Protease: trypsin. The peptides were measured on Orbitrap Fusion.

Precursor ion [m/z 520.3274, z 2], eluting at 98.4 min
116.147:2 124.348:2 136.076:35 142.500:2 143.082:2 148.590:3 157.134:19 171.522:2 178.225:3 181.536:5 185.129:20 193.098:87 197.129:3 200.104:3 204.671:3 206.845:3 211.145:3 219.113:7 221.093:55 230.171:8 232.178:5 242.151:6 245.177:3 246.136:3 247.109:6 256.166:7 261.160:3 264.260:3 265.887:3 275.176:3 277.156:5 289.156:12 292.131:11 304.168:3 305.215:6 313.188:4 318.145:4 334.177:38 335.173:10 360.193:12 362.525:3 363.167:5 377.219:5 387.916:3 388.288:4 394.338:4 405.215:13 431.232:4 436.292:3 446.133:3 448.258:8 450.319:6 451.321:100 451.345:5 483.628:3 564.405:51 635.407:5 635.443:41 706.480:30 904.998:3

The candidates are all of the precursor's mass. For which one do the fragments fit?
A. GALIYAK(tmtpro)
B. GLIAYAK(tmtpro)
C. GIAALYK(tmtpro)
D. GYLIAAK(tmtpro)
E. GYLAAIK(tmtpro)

(E)
The b and y ions that match come to 2 for A, 1 for B, 3 for C, 4 for D and 7 for E.

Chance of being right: 0.95
Assigned peaks: 451.321 (y1 +K(tmtpro)) | 564.405 (y2 +I) | 635.443 (y3 +A) | 706.480 (y4 +A) | 221.093 (b2 +GY) | 334.177 (b3 +L) | 405.215 (b4 +A) | 193.098 (a2) | 377.219 (a4) | 143.082 (internal-AA) | 157.134 (internal-LA-CO) | 185.129 (internal-LA) | 256.166 (internal-LAA) | 277.156 (internal-YL) | 136.076 (immonium Y) | 305.215 (whole tag)